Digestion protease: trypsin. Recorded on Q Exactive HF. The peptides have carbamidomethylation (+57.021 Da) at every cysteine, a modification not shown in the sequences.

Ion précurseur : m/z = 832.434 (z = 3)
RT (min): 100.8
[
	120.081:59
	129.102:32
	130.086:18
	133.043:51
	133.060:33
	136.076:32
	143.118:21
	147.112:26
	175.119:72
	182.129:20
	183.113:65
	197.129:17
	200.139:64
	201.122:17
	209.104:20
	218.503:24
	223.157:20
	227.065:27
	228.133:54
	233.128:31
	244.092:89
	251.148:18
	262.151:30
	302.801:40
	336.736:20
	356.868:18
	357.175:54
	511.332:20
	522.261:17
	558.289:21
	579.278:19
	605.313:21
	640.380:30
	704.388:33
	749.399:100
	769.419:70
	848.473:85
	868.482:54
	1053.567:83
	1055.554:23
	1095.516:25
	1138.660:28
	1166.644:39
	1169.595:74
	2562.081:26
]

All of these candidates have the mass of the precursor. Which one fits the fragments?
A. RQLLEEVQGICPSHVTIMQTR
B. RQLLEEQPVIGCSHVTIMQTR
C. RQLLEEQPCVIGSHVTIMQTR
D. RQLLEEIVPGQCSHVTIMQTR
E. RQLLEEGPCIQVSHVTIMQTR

Select A (RQLLEEVQGICPSHVTIMQTR). Matched b and y ion counts: 10 for A, 6 for B, 6 for C, 6 for D and 6 for E.

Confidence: almost certain
Peak assignments: y6+ (749.399) | y7+ (848.473) | b9+ (1053.567) | y10+ (1169.595) | y1+ (175.119) | b6+ (769.419) | EVQ internal (357.175) | b7+ (868.482) | immonium C(cam) (133.043) | b10+ (1166.644) | b5+ (640.380) | a10+ (1138.660) | b4+ (511.332)